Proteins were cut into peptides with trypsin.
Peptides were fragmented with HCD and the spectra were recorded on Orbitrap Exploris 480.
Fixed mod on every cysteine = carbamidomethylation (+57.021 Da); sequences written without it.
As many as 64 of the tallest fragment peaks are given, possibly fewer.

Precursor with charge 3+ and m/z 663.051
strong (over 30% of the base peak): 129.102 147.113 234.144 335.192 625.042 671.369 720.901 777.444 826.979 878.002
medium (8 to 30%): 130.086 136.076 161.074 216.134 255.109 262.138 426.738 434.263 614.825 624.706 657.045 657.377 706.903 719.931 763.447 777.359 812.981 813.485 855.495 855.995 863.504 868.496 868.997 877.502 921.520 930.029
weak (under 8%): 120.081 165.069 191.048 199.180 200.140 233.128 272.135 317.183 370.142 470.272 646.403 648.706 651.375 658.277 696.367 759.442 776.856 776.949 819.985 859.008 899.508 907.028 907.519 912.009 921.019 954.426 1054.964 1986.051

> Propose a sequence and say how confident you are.
DRVVPERYVNLVIVTSK, confident

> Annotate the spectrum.
b13++ 777.44
b12++ 720.90
y1-H2O 129.10
b14++ 826.98
y2 234.14
b11++ 671.37
y1 147.11
y3 335.19
b15++ M+1 878.00
y16+++ M+1 625.04
precursor-NH3+++ 657.38
y1-NH3 130.09
b15++ 877.50
b10++ 614.83
b15-NH3++ 869.00
y16+++ 624.71
b15-H2O++ 868.50
imm(Y) 136.08
b16++ M+1 921.52
y2-H2O 216.13
b2-NH3 255.11
b7++ 426.74
y4 434.26
precursor-H2O+++ 657.05
b16++ 921.02
b6 696.37
b2 272.14
b4 470.27
b16-H2O++ 912.01
y3-H2O 317.18
y13++ 759.44